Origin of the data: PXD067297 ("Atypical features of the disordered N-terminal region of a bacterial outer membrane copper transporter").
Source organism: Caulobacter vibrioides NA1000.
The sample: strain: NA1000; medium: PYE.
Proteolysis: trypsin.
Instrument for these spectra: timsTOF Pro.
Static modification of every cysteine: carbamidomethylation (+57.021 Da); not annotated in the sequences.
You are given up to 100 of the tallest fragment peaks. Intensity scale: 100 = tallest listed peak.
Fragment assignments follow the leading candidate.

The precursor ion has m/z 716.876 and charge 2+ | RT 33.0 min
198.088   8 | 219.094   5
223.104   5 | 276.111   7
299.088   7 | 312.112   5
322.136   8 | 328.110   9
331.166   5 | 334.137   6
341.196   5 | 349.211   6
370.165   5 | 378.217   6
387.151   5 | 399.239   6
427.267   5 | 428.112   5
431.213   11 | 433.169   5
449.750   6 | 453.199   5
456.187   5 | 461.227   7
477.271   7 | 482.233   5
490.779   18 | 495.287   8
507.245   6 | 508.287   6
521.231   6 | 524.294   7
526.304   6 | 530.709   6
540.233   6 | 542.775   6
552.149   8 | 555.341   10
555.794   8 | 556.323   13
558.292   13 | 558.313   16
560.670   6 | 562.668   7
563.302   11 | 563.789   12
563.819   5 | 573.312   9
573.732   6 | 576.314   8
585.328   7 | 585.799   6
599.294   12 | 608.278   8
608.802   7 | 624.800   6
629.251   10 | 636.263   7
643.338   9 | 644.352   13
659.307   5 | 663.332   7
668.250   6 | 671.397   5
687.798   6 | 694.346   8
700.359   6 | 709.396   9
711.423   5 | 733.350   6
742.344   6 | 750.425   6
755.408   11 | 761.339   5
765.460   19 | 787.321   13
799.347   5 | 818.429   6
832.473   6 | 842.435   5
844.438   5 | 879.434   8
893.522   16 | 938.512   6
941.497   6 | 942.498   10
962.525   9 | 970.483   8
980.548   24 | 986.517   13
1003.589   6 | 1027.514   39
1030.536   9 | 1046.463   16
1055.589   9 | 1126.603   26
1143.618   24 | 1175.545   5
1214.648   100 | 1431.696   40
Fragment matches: y2 +AE (219.094), y4 +YA (453.199), y5 +S (540.233), b7 (765.460), b8 +Q (893.522), b9 +S (980.548), b9^2 (490.779), b10 +Y (1143.618), b11 +A (1214.648), b12^2 +A (643.338), y10-H2O^2 (558.292), b9-H2O (962.525), b10-NH3 (1126.603), b10-H2O^2 (563.302), b10-NH3^2 (563.789)
Interpretation: ALDVRPLQSYAAE (0.99)
Calculated monoisotopic mass: 1431.7358 Da; Intensity explained: 30%; Bonds covered: 6 of 12; From protein: Carbamoyl phosphate synthase large chain (carB, Q9A4D6); Protein's organism: Caulobacter vibrioides; Observed mass: 1431.737 Da; Specificity: one end was not made by the enzyme; Order taken from the database: A1-L7